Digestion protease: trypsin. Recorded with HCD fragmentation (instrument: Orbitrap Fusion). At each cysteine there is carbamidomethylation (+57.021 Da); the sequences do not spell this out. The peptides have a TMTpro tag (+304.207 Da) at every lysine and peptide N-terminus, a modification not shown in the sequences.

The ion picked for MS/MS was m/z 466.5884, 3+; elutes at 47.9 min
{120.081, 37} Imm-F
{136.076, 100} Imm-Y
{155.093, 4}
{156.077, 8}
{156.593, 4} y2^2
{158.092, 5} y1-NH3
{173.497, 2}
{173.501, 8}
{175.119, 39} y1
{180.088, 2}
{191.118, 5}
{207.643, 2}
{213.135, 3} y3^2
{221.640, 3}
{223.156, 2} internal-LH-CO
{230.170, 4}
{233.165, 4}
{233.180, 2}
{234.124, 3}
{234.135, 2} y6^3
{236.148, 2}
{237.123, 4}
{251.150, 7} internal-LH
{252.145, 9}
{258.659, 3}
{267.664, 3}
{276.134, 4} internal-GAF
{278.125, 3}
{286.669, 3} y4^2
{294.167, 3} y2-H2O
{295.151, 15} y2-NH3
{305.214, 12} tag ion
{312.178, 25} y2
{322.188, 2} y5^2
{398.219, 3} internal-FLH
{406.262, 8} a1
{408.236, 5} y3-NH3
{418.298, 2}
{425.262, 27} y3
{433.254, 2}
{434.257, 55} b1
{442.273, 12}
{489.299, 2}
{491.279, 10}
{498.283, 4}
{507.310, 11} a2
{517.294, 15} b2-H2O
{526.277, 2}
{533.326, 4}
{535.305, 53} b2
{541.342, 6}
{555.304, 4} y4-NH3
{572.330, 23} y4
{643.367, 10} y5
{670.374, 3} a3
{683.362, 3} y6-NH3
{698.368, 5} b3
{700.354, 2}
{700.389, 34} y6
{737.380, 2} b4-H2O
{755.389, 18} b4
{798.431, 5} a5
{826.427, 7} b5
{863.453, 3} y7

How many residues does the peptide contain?
9 residues in total.

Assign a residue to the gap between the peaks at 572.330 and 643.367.
With a residue mass of 71.037, alanine (A) matches the gap of 71.037.

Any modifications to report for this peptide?
Modifications to report: none.

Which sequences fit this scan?
1. ETYGAFLHR 0.99